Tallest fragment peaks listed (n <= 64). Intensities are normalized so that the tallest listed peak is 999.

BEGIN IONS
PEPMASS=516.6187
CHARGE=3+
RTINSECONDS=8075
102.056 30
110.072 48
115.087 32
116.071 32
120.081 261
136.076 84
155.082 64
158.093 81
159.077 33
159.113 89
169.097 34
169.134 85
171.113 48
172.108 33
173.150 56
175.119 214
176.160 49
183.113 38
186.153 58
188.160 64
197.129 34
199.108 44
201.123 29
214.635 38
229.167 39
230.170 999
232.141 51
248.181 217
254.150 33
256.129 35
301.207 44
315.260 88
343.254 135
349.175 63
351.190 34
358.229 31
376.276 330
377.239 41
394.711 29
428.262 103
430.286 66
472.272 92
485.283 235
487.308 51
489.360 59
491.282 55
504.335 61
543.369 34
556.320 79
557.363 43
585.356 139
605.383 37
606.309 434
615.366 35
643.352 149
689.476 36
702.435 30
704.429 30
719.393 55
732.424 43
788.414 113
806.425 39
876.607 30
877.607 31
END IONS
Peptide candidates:
1. (+229.16)-FGGDLSVSAGPVGR (almost certain)
PTMs: a TMT 6/10/11-plex tag on the N-terminus
Elemental formula: C65[13C]4H111N18[15N]O21
Backbone bonds with an ion: 11 of 13
Order taken from the database: P11-V12
Matched peaks:
175.119: y1
232.141: y2
428.262: y4
214.635: y4²⁺
485.283: y5
556.320: y6
643.352: y7
377.239: b1
491.282: b3
606.309: b4
719.393: b5
806.425: b6
158.093: y1-NH3
788.414: b6-H2O
254.150: internal GPV
120.081: imm. F
230.170: intact tag

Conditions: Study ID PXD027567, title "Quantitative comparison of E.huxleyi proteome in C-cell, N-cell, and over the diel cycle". The sample derives from Emiliania huxleyi. Digested with trypsin. Fragment spectra were generated by HCD and measured on Q Exactive HF.